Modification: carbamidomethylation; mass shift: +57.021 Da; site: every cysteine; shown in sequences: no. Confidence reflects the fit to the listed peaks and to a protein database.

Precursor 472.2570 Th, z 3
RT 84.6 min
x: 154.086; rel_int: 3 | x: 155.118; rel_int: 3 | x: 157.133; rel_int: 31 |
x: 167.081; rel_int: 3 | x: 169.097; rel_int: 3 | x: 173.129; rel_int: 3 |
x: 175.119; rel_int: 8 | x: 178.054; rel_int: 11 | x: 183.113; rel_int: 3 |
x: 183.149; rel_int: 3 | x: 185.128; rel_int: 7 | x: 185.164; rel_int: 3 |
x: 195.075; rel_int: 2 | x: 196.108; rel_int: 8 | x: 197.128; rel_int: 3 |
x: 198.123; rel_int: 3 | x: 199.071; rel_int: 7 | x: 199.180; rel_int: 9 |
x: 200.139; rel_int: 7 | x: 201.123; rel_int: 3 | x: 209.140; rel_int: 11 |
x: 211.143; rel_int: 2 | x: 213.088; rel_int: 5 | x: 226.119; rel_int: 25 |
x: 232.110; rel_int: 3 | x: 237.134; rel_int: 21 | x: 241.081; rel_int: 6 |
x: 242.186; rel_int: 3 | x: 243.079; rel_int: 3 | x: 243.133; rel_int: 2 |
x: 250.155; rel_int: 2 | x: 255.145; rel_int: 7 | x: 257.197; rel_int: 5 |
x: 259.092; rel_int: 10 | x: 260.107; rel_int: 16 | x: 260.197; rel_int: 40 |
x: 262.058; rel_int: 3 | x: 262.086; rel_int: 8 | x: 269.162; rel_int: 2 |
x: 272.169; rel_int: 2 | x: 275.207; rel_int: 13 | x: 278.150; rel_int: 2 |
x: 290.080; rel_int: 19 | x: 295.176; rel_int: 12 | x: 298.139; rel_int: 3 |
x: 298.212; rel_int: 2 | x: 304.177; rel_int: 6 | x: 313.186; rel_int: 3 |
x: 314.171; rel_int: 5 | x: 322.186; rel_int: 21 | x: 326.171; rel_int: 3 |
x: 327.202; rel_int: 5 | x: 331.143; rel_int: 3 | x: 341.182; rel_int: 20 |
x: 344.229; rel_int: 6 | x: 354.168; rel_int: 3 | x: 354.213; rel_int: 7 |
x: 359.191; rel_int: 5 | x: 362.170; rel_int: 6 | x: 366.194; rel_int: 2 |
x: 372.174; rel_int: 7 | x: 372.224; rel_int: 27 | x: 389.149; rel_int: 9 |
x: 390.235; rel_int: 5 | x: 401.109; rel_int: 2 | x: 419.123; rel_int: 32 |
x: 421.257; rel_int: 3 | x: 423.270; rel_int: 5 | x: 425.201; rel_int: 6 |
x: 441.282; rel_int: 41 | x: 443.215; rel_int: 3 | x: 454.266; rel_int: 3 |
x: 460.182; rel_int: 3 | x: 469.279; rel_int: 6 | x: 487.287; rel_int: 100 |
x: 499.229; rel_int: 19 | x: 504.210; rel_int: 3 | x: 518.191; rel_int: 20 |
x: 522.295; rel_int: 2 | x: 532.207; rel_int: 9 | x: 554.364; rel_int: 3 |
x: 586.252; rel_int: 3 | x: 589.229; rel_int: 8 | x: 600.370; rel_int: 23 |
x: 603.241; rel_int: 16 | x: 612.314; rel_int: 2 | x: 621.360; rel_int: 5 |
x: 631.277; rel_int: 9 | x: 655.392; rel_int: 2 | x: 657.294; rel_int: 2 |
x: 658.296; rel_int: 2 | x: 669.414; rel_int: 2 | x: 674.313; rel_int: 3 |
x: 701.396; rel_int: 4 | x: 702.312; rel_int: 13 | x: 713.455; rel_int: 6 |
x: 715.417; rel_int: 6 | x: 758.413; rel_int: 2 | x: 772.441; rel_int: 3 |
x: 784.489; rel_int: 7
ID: VCEEIAIIPS[Formyl]KK, tentative or VCEEIAIIPSK[Formyl]K, speculative
Protein's organism: Mus musculus
Peak annotations, taking the likeliest candidate: {"a2": 232.110, "y2-H2O": 257.197, "b2": 260.107, "y2": 275.207, "IAI internal": 298.212, "EIA internal": 314.171, "IPS[Formyl] internal": 326.171, "PS[Formyl]K internal": 341.182, "EEI-H2O internal": 354.168, "EEI internal": 372.174, "y3-H2O": 372.224, "b3": 389.149, "y3": 390.235, "CEE internal": 419.123, "EEIA internal": 443.215, "IPS[Formyl]K internal": 454.266, "y4-H2O": 469.279, "y4": 487.287, "b4": 518.191, "CEEI internal": 532.207, "y5": 600.370, "b5": 631.277, "a6": 674.313, "b6": 702.312, "y6": 713.455, "y7": 784.489}

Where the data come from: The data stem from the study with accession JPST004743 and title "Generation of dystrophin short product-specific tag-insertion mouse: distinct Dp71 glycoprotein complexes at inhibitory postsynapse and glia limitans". Sample origin: Mus musculus. Protease for the digest: trypsin. Peptides were fragmented with HCD and the spectra were recorded on Q Exactive.